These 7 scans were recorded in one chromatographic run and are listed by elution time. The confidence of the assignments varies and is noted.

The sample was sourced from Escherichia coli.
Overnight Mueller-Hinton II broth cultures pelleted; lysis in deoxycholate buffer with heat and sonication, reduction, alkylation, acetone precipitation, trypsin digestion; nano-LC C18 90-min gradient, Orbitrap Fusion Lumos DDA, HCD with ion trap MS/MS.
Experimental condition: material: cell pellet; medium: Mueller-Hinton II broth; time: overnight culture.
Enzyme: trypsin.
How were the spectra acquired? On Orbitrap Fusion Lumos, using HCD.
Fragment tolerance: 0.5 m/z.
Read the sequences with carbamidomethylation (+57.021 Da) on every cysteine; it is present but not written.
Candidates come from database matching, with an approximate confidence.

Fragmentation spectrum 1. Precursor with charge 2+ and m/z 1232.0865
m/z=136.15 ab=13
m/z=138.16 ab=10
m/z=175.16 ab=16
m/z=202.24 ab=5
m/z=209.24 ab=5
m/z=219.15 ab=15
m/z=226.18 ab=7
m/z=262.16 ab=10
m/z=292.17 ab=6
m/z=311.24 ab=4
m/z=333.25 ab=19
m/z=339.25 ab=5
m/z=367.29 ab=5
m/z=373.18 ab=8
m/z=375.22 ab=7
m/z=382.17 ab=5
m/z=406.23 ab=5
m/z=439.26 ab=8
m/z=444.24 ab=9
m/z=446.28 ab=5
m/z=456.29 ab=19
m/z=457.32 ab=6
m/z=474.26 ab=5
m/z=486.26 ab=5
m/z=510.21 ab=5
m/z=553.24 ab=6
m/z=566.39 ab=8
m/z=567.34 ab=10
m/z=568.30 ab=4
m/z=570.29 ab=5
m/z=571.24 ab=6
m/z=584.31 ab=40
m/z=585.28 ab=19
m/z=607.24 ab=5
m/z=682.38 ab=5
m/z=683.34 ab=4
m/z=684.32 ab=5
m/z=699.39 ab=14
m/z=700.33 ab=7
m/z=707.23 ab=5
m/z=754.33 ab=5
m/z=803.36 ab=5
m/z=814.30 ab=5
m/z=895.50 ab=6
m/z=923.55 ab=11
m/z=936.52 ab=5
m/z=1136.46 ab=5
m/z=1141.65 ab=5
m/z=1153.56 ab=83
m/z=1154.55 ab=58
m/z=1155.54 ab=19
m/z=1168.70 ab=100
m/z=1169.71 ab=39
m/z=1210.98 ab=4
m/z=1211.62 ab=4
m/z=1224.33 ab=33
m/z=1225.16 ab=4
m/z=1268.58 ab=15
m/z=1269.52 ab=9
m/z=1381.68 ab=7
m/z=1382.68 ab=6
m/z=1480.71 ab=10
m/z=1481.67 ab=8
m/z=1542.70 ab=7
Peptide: AM(ox)YQNM(ox)LVVIDPNQDDQPALR
Assignment confidence: 99%
Calculated mass: 2462.1570 Da
Cleavages seen: 12 of 20
Stretches of unproven order: A1-M2, N5-V8, P12-Q14, P18-L20
Annotated peaks:
m/z=136.15 ab=13 id=Y immonium
m/z=138.16 ab=10 id=unknown
m/z=175.16 ab=16 id=y(1)
m/z=202.24 ab=5 id=unknown
m/z=209.24 ab=5 id=unknown
m/z=219.15 ab=15 id=b(2)
m/z=226.18 ab=7 id=unknown
m/z=262.16 ab=10 id=unknown
m/z=292.17 ab=6 id=unknown
m/z=311.24 ab=4 id=unknown
m/z=333.25 ab=19 id=unknown
m/z=339.25 ab=5 id=unknown
m/z=367.29 ab=5 id=unknown
m/z=373.18 ab=8 id=unknown
m/z=375.22 ab=7 id=unknown
m/z=382.17 ab=5 id=b(3)
m/z=406.23 ab=5 id=unknown
m/z=439.26 ab=8 id=y(4)-NH3
m/z=444.24 ab=9 id=unknown
m/z=446.28 ab=5 id=unknown
m/z=456.29 ab=19 id=y(4)
m/z=457.32 ab=6 id=y(4) isotope
m/z=474.26 ab=5 id=unknown
m/z=486.26 ab=5 id=unknown
m/z=510.21 ab=5 id=b(4)
m/z=553.24 ab=6 id=unknown
m/z=566.39 ab=8 id=y(5)-H2O
m/z=567.34 ab=10 id=y(5)-NH3
m/z=568.30 ab=4 id=y(5)-NH3 isotope
m/z=570.29 ab=5 id=unknown
m/z=571.24 ab=6 id=unknown
m/z=584.31 ab=40 id=y(5)
m/z=585.28 ab=19 id=y(5) isotope
m/z=607.24 ab=5 id=b(5)-NH3
m/z=682.38 ab=5 id=unknown
m/z=683.34 ab=4 id=unknown
m/z=684.32 ab=5 id=unknown
m/z=699.39 ab=14 id=y(6)
m/z=700.33 ab=7 id=y(6) isotope
m/z=707.23 ab=5 id=unknown
m/z=754.33 ab=5 id=b(6)-NH3
m/z=803.36 ab=5 id=unknown
m/z=814.30 ab=5 id=y(7)
m/z=895.50 ab=6 id=unknown
m/z=923.55 ab=11 id=unknown
m/z=936.52 ab=5 id=unknown
m/z=1136.46 ab=5 id=y(10)-NH3
m/z=1141.65 ab=5 id=unknown
m/z=1153.56 ab=83 id=y(10)
m/z=1154.55 ab=58 id=y(10) isotope
m/z=1155.54 ab=19 id=unknown
m/z=1168.70 ab=100 id=unknown
m/z=1169.71 ab=39 id=unknown
m/z=1210.98 ab=4 id=unknown
m/z=1211.62 ab=4 id=unknown
m/z=1224.33 ab=33 id=unknown
m/z=1225.16 ab=4 id=unknown
m/z=1268.58 ab=15 id=y(11)
m/z=1269.52 ab=9 id=y(11) isotope
m/z=1381.68 ab=7 id=y(12)
m/z=1382.68 ab=6 id=y(12) isotope
m/z=1480.71 ab=10 id=y(13)
m/z=1481.67 ab=8 id=y(13) isotope
m/z=1542.70 ab=7 id=unknown

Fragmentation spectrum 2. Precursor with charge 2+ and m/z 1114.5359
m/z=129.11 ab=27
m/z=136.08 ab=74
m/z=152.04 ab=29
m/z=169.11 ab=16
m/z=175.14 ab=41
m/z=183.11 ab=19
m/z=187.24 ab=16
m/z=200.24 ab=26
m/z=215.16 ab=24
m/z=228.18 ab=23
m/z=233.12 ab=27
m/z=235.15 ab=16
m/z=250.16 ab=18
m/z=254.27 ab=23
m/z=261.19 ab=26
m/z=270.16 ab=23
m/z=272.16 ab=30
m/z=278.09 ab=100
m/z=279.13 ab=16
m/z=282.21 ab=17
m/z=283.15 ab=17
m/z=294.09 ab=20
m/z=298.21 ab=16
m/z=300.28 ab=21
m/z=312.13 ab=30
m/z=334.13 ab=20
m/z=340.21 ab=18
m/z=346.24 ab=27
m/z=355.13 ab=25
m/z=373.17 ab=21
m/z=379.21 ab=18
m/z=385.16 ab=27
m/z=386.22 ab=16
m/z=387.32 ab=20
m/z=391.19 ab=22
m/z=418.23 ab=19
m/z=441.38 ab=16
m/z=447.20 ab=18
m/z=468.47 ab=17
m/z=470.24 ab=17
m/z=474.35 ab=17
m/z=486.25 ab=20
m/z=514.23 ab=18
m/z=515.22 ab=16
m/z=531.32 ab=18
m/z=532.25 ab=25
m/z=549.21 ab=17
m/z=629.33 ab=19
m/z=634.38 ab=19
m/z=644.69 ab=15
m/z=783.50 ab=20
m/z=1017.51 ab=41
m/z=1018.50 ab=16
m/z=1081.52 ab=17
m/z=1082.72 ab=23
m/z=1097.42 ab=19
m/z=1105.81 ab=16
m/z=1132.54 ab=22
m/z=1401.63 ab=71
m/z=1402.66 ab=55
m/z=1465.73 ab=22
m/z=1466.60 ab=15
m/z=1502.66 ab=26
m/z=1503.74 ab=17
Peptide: YNITGITPGDDYAAM(ox)NQVLR
Assignment confidence: 99%
Calculated mass: 2227.0579 Da
Cleavages seen: 8 of 19
Stretches of unproven order: Y1-N2, T4-G5, I6-T7, P8-D11, Y12-M15, N16-Q17, V18-L19
Annotated peaks:
m/z=129.11 ab=27 id=unknown
m/z=136.08 ab=74 id=unknown
m/z=152.04 ab=29 id=unknown
m/z=169.11 ab=16 id=unknown
m/z=175.14 ab=41 id=y(1)
m/z=183.11 ab=19 id=unknown
m/z=187.24 ab=16 id=unknown
m/z=200.24 ab=26 id=unknown
m/z=215.16 ab=24 id=unknown
m/z=228.18 ab=23 id=unknown
m/z=233.12 ab=27 id=unknown
m/z=235.15 ab=16 id=unknown
m/z=250.16 ab=18 id=a(2)
m/z=254.27 ab=23 id=unknown
m/z=261.19 ab=26 id=b(2)-NH3
m/z=270.16 ab=23 id=y(2)-H2O
m/z=272.16 ab=30 id=unknown
m/z=278.09 ab=100 id=b(2)
m/z=279.13 ab=16 id=unknown
m/z=282.21 ab=17 id=unknown
m/z=283.15 ab=17 id=unknown
m/z=294.09 ab=20 id=unknown
m/z=298.21 ab=16 id=unknown
m/z=300.28 ab=21 id=unknown
m/z=312.13 ab=30 id=unknown
m/z=334.13 ab=20 id=unknown
m/z=340.21 ab=18 id=unknown
m/z=346.24 ab=27 id=unknown
m/z=355.13 ab=25 id=unknown
m/z=373.17 ab=21 id=b(3)-H2O
m/z=379.21 ab=18 id=unknown
m/z=385.16 ab=27 id=unknown
m/z=386.22 ab=16 id=unknown
m/z=387.32 ab=20 id=y(3)
m/z=391.19 ab=22 id=b(3)
m/z=418.23 ab=19 id=unknown
m/z=441.38 ab=16 id=unknown
m/z=447.20 ab=18 id=unknown
m/z=468.47 ab=17 id=unknown
m/z=470.24 ab=17 id=unknown
m/z=474.35 ab=17 id=b(4)-H2O
m/z=486.25 ab=20 id=unknown
m/z=514.23 ab=18 id=unknown
m/z=515.22 ab=16 id=unknown
m/z=531.32 ab=18 id=b(5)-H2O
m/z=532.25 ab=25 id=b(5)-NH3
m/z=549.21 ab=17 id=b(5)
m/z=629.33 ab=19 id=y(5)
m/z=634.38 ab=19 id=a(6)
m/z=644.69 ab=15 id=unknown
m/z=783.50 ab=20 id=unknown
m/z=1017.51 ab=41 id=unknown
m/z=1018.50 ab=16 id=unknown
m/z=1081.52 ab=17 id=y(9)
m/z=1082.72 ab=23 id=unknown
m/z=1097.42 ab=19 id=unknown
m/z=1105.81 ab=16 id=precursor-H2O++
m/z=1132.54 ab=22 id=unknown
m/z=1401.63 ab=71 id=unknown
m/z=1402.66 ab=55 id=unknown
m/z=1465.73 ab=22 id=y(13)
m/z=1466.60 ab=15 id=y(13) isotope
m/z=1502.66 ab=26 id=unknown
m/z=1503.74 ab=17 id=unknown

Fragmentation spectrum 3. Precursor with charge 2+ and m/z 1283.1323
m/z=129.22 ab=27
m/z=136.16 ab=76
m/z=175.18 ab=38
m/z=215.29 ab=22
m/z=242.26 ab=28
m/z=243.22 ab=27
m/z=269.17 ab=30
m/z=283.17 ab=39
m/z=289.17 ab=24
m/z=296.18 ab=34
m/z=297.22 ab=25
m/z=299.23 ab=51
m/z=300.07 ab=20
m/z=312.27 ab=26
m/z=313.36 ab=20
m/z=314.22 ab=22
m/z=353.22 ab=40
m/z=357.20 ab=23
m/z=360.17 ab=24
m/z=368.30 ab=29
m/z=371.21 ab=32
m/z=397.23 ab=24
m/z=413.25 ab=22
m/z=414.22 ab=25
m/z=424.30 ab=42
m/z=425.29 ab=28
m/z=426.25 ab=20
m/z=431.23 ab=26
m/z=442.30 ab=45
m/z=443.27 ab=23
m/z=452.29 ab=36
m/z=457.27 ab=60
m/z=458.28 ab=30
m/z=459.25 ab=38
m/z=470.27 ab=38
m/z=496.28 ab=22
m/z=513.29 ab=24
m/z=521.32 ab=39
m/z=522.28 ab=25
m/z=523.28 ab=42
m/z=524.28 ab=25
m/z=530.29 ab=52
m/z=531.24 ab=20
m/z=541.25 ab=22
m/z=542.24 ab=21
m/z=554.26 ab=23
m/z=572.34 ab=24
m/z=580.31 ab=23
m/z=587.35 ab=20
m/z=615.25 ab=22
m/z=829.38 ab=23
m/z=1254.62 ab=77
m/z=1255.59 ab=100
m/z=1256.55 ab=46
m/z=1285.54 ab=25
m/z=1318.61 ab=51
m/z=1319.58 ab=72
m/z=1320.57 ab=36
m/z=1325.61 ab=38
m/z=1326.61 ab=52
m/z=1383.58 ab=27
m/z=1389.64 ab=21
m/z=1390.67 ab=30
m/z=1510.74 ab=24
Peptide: ELAGVAGCAVAIAPPEM(ox)YIDM(ox)AKR
Assignment confidence: 90%
Calculated mass: 2564.2437 Da
Cleavages seen: 8 of 23
Stretches of unproven order: E1-A3, G7-A9, V10-P14, P15-D20, M21-K23
Annotated peaks:
m/z=129.22 ab=27 id=unknown
m/z=136.16 ab=76 id=Y immonium
m/z=175.18 ab=38 id=y(1)
m/z=215.29 ab=22 id=a(2)
m/z=242.26 ab=28 id=unknown
m/z=243.22 ab=27 id=unknown
m/z=269.17 ab=30 id=unknown
m/z=283.17 ab=39 id=unknown
m/z=289.17 ab=24 id=unknown
m/z=296.18 ab=34 id=b(3)-H2O
m/z=297.22 ab=25 id=unknown
m/z=299.23 ab=51 id=unknown
m/z=300.07 ab=20 id=unknown
m/z=312.27 ab=26 id=unknown
m/z=313.36 ab=20 id=unknown
m/z=314.22 ab=22 id=b(3)
m/z=353.22 ab=40 id=b(4)-H2O
m/z=357.20 ab=23 id=y(3)-NH3
m/z=360.17 ab=24 id=unknown
m/z=368.30 ab=29 id=unknown
m/z=371.21 ab=32 id=b(4)
m/z=397.23 ab=24 id=unknown
m/z=413.25 ab=22 id=unknown
m/z=414.22 ab=25 id=unknown
m/z=424.30 ab=42 id=unknown
m/z=425.29 ab=28 id=unknown
m/z=426.25 ab=20 id=unknown
m/z=431.23 ab=26 id=unknown
m/z=442.30 ab=45 id=a(5)
m/z=443.27 ab=23 id=unknown
m/z=452.29 ab=36 id=b(5)-H2O
m/z=457.27 ab=60 id=unknown
m/z=458.28 ab=30 id=unknown
m/z=459.25 ab=38 id=unknown
m/z=470.27 ab=38 id=b(5)
m/z=496.28 ab=22 id=unknown
m/z=513.29 ab=24 id=a(6)
m/z=521.32 ab=39 id=y(4)
m/z=522.28 ab=25 id=unknown
m/z=523.28 ab=42 id=b(6)-H2O
m/z=524.28 ab=25 id=unknown
m/z=530.29 ab=52 id=unknown
m/z=531.24 ab=20 id=unknown
m/z=541.25 ab=22 id=b(6)
m/z=542.24 ab=21 id=unknown
m/z=554.26 ab=23 id=unknown
m/z=572.34 ab=24 id=unknown
m/z=580.31 ab=23 id=b(7)-H2O
m/z=587.35 ab=20 id=unknown
m/z=615.25 ab=22 id=unknown
m/z=829.38 ab=23 id=b(9)
m/z=1254.62 ab=77 id=unknown
m/z=1255.59 ab=100 id=unknown
m/z=1256.55 ab=46 id=unknown
m/z=1285.54 ab=25 id=y(10)
m/z=1318.61 ab=51 id=unknown
m/z=1319.58 ab=72 id=unknown
m/z=1320.57 ab=36 id=unknown
m/z=1325.61 ab=38 id=unknown
m/z=1326.61 ab=52 id=unknown
m/z=1383.58 ab=27 id=unknown
m/z=1389.64 ab=21 id=unknown
m/z=1390.67 ab=30 id=unknown
m/z=1510.74 ab=24 id=unknown

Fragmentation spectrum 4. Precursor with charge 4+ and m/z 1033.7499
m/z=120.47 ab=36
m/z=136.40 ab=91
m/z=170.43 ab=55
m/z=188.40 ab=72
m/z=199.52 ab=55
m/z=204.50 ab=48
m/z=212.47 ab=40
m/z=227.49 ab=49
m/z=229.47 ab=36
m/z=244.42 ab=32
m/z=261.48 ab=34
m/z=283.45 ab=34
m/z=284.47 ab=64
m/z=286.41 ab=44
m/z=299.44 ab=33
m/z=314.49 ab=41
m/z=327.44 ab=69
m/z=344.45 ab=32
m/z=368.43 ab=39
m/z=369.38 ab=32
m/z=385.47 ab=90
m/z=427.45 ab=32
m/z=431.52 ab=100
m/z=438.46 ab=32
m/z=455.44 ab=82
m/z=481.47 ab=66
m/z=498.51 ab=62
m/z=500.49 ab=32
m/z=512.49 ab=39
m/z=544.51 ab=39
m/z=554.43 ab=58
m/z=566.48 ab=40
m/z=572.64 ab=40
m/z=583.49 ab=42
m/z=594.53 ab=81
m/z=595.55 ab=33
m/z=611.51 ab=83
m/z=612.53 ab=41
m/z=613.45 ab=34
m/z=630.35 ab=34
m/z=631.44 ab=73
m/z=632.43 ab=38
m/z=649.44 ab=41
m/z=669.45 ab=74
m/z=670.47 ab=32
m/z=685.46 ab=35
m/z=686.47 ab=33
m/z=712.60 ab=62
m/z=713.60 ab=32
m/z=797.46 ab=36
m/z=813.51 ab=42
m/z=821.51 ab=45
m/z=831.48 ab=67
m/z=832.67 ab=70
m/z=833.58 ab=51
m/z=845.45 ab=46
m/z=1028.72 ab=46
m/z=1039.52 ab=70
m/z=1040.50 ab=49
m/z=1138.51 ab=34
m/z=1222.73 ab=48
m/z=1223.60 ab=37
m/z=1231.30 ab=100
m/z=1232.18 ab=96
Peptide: IINNGVPESSFTLSIVPNDQVDQPDSQVVGHCANDTHK
Assignment confidence: 90%
Calculated mass: 4130.9604 Da
Cleavages seen: 12 of 37
Stretches of unproven order: P7-V16, P17-V28, G30-H31, A33-N34, H37-K38
Annotated peaks:
m/z=120.47 ab=36 id=F immonium
m/z=136.40 ab=91 id=unknown
m/z=170.43 ab=55 id=unknown
m/z=188.40 ab=72 id=unknown
m/z=199.52 ab=55 id=unknown
m/z=204.50 ab=48 id=unknown
m/z=212.47 ab=40 id=unknown
m/z=227.49 ab=49 id=b(2)
m/z=229.47 ab=36 id=unknown
m/z=244.42 ab=32 id=unknown
m/z=261.48 ab=34 id=unknown
m/z=283.45 ab=34 id=unknown
m/z=284.47 ab=64 id=y(2)
m/z=286.41 ab=44 id=unknown
m/z=299.44 ab=33 id=unknown
m/z=314.49 ab=41 id=unknown
m/z=327.44 ab=69 id=unknown
m/z=344.45 ab=32 id=unknown
m/z=368.43 ab=39 id=unknown
m/z=369.38 ab=32 id=unknown
m/z=385.47 ab=90 id=y(3)
m/z=427.45 ab=32 id=unknown
m/z=431.52 ab=100 id=unknown
m/z=438.46 ab=32 id=unknown
m/z=455.44 ab=82 id=b(4)
m/z=481.47 ab=66 id=unknown
m/z=498.51 ab=62 id=unknown
m/z=500.49 ab=32 id=y(4)
m/z=512.49 ab=39 id=b(5)
m/z=544.51 ab=39 id=unknown
m/z=554.43 ab=58 id=unknown
m/z=566.48 ab=40 id=unknown
m/z=572.64 ab=40 id=unknown
m/z=583.49 ab=42 id=unknown
m/z=594.53 ab=81 id=unknown
m/z=595.55 ab=33 id=unknown
m/z=611.51 ab=83 id=b(6)
m/z=612.53 ab=41 id=b(6) isotope
m/z=613.45 ab=34 id=unknown
m/z=630.35 ab=34 id=unknown
m/z=631.44 ab=73 id=unknown
m/z=632.43 ab=38 id=unknown
m/z=649.44 ab=41 id=unknown
m/z=669.45 ab=74 id=unknown
m/z=670.47 ab=32 id=unknown
m/z=685.46 ab=35 id=y(6)
m/z=686.47 ab=33 id=unknown
m/z=712.60 ab=62 id=unknown
m/z=713.60 ab=32 id=unknown
m/z=797.46 ab=36 id=unknown
m/z=813.51 ab=42 id=unknown
m/z=821.51 ab=45 id=y(22)+++
m/z=831.48 ab=67 id=unknown
m/z=832.67 ab=70 id=unknown
m/z=833.58 ab=51 id=unknown
m/z=845.45 ab=46 id=y(7)
m/z=1028.72 ab=46 id=unknown
m/z=1039.52 ab=70 id=y(9)
m/z=1040.50 ab=49 id=y(9) isotope
m/z=1138.51 ab=34 id=y(10)
m/z=1222.73 ab=48 id=unknown
m/z=1223.60 ab=37 id=unknown
m/z=1231.30 ab=100 id=y(22)++
m/z=1232.18 ab=96 id=unknown

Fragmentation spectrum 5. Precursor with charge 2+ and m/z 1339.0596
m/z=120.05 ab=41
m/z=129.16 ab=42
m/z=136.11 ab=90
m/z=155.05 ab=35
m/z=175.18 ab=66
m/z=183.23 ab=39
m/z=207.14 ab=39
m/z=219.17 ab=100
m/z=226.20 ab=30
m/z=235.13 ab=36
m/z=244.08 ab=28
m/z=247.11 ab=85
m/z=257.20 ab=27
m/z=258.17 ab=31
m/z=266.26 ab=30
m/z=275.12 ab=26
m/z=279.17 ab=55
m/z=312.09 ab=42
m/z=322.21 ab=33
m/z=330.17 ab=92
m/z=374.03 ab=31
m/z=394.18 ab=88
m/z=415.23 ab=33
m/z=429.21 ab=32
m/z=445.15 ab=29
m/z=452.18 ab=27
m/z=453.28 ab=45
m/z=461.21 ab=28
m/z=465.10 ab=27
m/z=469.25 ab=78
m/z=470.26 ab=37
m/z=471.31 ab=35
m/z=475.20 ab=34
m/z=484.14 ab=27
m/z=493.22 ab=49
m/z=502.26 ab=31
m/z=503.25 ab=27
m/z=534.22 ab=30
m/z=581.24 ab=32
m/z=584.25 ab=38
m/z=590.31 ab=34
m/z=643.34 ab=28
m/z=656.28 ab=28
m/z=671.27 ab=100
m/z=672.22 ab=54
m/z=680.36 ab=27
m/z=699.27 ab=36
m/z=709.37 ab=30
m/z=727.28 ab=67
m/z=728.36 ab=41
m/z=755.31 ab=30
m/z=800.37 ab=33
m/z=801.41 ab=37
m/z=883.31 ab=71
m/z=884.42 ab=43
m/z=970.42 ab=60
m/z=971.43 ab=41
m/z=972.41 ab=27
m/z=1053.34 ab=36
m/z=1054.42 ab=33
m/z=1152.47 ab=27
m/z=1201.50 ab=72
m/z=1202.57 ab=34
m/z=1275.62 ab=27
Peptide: M(ox)VM(ox)VSEFFNEDDPDFDHSLDQK
Assignment confidence: 90%
Calculated mass: 2676.0996 Da
Cleavages seen: 9 of 21
Stretches of unproven order: M1-V2, S5-E6, F7-D12, P13-D16, L19-D20, Q21-K22
Annotated peaks:
m/z=120.05 ab=41 id=unknown
m/z=129.16 ab=42 id=unknown
m/z=136.11 ab=90 id=unknown
m/z=155.05 ab=35 id=unknown
m/z=175.18 ab=66 id=unknown
m/z=183.23 ab=39 id=unknown
m/z=207.14 ab=39 id=unknown
m/z=219.17 ab=100 id=a(2)
m/z=226.20 ab=30 id=unknown
m/z=235.13 ab=36 id=unknown
m/z=244.08 ab=28 id=unknown
m/z=247.11 ab=85 id=b(2)
m/z=257.20 ab=27 id=y(2)-H2O
m/z=258.17 ab=31 id=unknown
m/z=266.26 ab=30 id=unknown
m/z=275.12 ab=26 id=y(2)
m/z=279.17 ab=55 id=unknown
m/z=312.09 ab=42 id=unknown
m/z=322.21 ab=33 id=unknown
m/z=330.17 ab=92 id=unknown
m/z=374.03 ab=31 id=unknown
m/z=394.18 ab=88 id=b(3)
m/z=415.23 ab=33 id=unknown
m/z=429.21 ab=32 id=unknown
m/z=445.15 ab=29 id=unknown
m/z=452.18 ab=27 id=unknown
m/z=453.28 ab=45 id=unknown
m/z=461.21 ab=28 id=unknown
m/z=465.10 ab=27 id=a(4)
m/z=469.25 ab=78 id=unknown
m/z=470.26 ab=37 id=unknown
m/z=471.31 ab=35 id=unknown
m/z=475.20 ab=34 id=b(4)-H2O
m/z=484.14 ab=27 id=unknown
m/z=493.22 ab=49 id=b(4)
m/z=502.26 ab=31 id=unknown
m/z=503.25 ab=27 id=y(4)
m/z=534.22 ab=30 id=unknown
m/z=581.24 ab=32 id=unknown
m/z=584.25 ab=38 id=unknown
m/z=590.31 ab=34 id=y(5)
m/z=643.34 ab=28 id=unknown
m/z=656.28 ab=28 id=unknown
m/z=671.27 ab=100 id=unknown
m/z=672.22 ab=54 id=unknown
m/z=680.36 ab=27 id=unknown
m/z=699.27 ab=36 id=unknown
m/z=709.37 ab=30 id=b(6)
m/z=727.28 ab=67 id=y(6)
m/z=728.36 ab=41 id=y(6) isotope
m/z=755.31 ab=30 id=unknown
m/z=800.37 ab=33 id=unknown
m/z=801.41 ab=37 id=unknown
m/z=883.31 ab=71 id=unknown
m/z=884.42 ab=43 id=unknown
m/z=970.42 ab=60 id=unknown
m/z=971.43 ab=41 id=unknown
m/z=972.41 ab=27 id=unknown
m/z=1053.34 ab=36 id=unknown
m/z=1054.42 ab=33 id=unknown
m/z=1152.47 ab=27 id=unknown
m/z=1201.50 ab=72 id=y(10)
m/z=1202.57 ab=34 id=y(10) isotope
m/z=1275.62 ab=27 id=unknown

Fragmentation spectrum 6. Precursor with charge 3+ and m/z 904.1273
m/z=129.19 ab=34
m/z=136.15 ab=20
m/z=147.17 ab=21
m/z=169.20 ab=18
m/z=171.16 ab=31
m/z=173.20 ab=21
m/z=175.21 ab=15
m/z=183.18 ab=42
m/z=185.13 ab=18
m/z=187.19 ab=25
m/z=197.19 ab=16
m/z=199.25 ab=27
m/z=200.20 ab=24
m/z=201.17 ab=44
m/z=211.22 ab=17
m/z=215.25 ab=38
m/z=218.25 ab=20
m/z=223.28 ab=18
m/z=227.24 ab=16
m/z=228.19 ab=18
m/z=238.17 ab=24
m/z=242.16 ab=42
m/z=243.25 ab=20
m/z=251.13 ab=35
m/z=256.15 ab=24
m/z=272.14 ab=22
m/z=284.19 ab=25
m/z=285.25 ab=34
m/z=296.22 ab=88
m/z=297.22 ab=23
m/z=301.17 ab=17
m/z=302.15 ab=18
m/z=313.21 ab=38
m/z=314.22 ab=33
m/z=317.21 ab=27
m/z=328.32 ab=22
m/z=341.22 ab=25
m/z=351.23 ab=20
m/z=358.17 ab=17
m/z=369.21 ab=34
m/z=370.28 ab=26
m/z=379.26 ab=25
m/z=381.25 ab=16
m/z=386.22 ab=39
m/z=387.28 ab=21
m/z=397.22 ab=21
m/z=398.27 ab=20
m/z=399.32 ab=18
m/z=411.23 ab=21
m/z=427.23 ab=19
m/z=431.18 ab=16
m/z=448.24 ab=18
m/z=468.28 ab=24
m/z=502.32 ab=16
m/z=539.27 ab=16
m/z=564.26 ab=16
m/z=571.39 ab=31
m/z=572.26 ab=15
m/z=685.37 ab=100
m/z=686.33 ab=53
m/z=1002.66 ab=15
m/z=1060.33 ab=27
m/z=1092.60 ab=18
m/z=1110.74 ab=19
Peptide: VTLLTPGM(ox)EKDGTM(ox)SDFGIPASIVAK
Assignment confidence: 90%
Calculated mass: 2709.3605 Da
Cleavages seen: 7 of 25
Stretches of unproven order: V1-T2, T5-D16, F17-I19, P20-I23
Annotated peaks:
m/z=129.19 ab=34 id=y(1)-H2O
m/z=136.15 ab=20 id=unknown
m/z=147.17 ab=21 id=y(1)
m/z=169.20 ab=18 id=unknown
m/z=171.16 ab=31 id=unknown
m/z=173.20 ab=21 id=a(2)
m/z=175.21 ab=15 id=unknown
m/z=183.18 ab=42 id=b(2)-H2O
m/z=185.13 ab=18 id=unknown
m/z=187.19 ab=25 id=unknown
m/z=197.19 ab=16 id=unknown
m/z=199.25 ab=27 id=unknown
m/z=200.20 ab=24 id=unknown
m/z=201.17 ab=44 id=b(2)
m/z=211.22 ab=17 id=unknown
m/z=215.25 ab=38 id=unknown
m/z=218.25 ab=20 id=y(2)
m/z=223.28 ab=18 id=unknown
m/z=227.24 ab=16 id=unknown
m/z=228.19 ab=18 id=unknown
m/z=238.17 ab=24 id=unknown
m/z=242.16 ab=42 id=unknown
m/z=243.25 ab=20 id=unknown
m/z=251.13 ab=35 id=unknown
m/z=256.15 ab=24 id=unknown
m/z=272.14 ab=22 id=unknown
m/z=284.19 ab=25 id=unknown
m/z=285.25 ab=34 id=unknown
m/z=296.22 ab=88 id=b(3)-H2O
m/z=297.22 ab=23 id=unknown
m/z=301.17 ab=17 id=unknown
m/z=302.15 ab=18 id=unknown
m/z=313.21 ab=38 id=unknown
m/z=314.22 ab=33 id=unknown
m/z=317.21 ab=27 id=y(3)
m/z=328.32 ab=22 id=unknown
m/z=341.22 ab=25 id=unknown
m/z=351.23 ab=20 id=unknown
m/z=358.17 ab=17 id=unknown
m/z=369.21 ab=34 id=unknown
m/z=370.28 ab=26 id=unknown
m/z=379.26 ab=25 id=unknown
m/z=381.25 ab=16 id=unknown
m/z=386.22 ab=39 id=unknown
m/z=387.28 ab=21 id=unknown
m/z=397.22 ab=21 id=unknown
m/z=398.27 ab=20 id=unknown
m/z=399.32 ab=18 id=unknown
m/z=411.23 ab=21 id=unknown
m/z=427.23 ab=19 id=b(4)
m/z=431.18 ab=16 id=unknown
m/z=448.24 ab=18 id=unknown
m/z=468.28 ab=24 id=unknown
m/z=502.32 ab=16 id=unknown
m/z=539.27 ab=16 id=unknown
m/z=564.26 ab=16 id=unknown
m/z=571.39 ab=31 id=unknown
m/z=572.26 ab=15 id=unknown
m/z=685.37 ab=100 id=y(7)
m/z=686.33 ab=53 id=y(7) isotope
m/z=1002.66 ab=15 id=y(10)
m/z=1060.33 ab=27 id=unknown
m/z=1092.60 ab=18 id=unknown
m/z=1110.74 ab=19 id=unknown

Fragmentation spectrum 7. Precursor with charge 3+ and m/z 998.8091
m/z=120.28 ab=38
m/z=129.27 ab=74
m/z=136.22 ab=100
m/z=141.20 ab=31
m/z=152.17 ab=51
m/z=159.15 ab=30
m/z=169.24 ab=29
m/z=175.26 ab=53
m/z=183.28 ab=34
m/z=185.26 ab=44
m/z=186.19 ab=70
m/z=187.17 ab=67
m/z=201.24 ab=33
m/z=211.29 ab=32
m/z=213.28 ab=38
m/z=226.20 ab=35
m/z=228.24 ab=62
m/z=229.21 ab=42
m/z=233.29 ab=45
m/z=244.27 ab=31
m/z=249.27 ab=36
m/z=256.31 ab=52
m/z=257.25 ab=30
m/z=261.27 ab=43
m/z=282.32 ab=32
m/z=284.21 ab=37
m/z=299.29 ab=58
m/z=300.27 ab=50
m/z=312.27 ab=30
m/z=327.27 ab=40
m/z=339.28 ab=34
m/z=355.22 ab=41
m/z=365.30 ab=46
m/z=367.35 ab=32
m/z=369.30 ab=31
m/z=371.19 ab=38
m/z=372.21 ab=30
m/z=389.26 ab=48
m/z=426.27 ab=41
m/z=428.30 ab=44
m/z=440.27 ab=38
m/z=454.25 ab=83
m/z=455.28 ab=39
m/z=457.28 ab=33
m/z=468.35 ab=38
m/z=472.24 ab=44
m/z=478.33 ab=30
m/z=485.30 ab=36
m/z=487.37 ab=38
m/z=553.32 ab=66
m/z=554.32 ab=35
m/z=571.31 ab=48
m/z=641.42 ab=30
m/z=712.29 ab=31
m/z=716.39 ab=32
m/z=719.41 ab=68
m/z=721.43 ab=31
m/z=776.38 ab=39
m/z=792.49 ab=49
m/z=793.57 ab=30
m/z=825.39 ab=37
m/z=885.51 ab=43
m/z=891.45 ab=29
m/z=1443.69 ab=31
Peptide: none found